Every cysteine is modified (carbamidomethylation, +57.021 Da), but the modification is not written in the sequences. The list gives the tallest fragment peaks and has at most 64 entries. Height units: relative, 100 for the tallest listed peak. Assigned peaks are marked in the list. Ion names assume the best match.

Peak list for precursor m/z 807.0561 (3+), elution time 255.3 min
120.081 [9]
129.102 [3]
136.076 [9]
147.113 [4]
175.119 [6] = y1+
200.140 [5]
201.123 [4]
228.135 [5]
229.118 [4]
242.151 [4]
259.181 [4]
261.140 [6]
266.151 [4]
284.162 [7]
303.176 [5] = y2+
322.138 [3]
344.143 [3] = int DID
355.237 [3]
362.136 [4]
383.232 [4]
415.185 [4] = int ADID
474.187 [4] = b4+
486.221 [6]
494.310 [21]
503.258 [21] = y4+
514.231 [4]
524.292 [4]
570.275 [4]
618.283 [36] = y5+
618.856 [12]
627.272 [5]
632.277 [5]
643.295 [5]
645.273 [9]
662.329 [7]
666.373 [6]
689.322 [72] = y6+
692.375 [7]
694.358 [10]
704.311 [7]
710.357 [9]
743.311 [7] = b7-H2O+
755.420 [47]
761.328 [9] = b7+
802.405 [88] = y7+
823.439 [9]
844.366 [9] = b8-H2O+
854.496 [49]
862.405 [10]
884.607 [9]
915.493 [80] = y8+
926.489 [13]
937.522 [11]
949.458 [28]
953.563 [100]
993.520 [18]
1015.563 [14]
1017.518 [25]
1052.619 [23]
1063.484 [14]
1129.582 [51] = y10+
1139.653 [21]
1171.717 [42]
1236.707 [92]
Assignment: TQDESSITEADIDVILADAEQR - 90%
Modified residues: none; Matched intensity: 35%; Source protein: Chromatin remodelling complex protein SNF2L,putative (BN1205_021220, B9Q487); Residues: 688-709; Taxon: Toxoplasma gondii

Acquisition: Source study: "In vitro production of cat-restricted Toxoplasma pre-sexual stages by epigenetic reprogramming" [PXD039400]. Organisms in this study: Homo sapiens and Toxoplasma gondii RH. The digestion used trypsin. Measurements were performed with Q Exactive HF as the instrument.